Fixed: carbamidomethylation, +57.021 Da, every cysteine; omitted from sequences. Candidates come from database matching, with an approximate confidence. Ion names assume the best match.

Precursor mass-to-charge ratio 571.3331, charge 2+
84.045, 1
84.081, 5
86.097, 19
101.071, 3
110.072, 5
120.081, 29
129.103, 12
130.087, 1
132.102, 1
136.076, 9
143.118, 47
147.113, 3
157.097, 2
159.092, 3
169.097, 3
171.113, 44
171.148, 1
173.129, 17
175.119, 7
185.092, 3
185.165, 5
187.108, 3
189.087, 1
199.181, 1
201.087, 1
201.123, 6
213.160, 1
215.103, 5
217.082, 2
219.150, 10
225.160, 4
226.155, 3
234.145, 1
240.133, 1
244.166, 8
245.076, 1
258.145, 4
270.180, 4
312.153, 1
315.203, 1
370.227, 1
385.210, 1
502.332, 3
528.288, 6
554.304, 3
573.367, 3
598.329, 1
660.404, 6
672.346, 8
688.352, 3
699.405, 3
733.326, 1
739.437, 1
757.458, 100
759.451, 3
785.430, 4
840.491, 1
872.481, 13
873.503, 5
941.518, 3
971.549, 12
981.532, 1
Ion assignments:
86.10 → Imm-L/I
143.12 → a2
157.10 → PS-CO internal
171.11 → b2
175.12 → y1
185.09 → PS internal
187.11 → VD-CO internal
215.10 → VD internal
270.18 → b3
312.15 → VDP internal
370.23 → y7-H2O 2+
385.21 → b4
502.33 → y4
573.37 → y5
660.40 → y6
739.44 → y7-H2O
757.46 → y7
872.48 → y8
971.55 → y9
Top candidate: AVVDPSATILR (prob. 99%)
PTMs: none
Monoisotopic mass: 1140.6503 Da
Matched intensity: 60%
Bonds covered: 7 of 10
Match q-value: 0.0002
Protein's organism: Verticillium dahliae
Neutral mass: 1140.652 Da
Termini: one end was not made by the enzyme

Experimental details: The sample originates from Verticillium dahliae JR2. Experimental condition: strain: JR2; material: mycelium; medium: simulated xylem medium; time: 2 days; extract: GFP pull-down eluate. The proteins had been digested by trypsin. Spectrometer: Q Exactive HF. Multiply charged fragments may be listed at their singly charged m/z, since the data were charge-deconvoluted.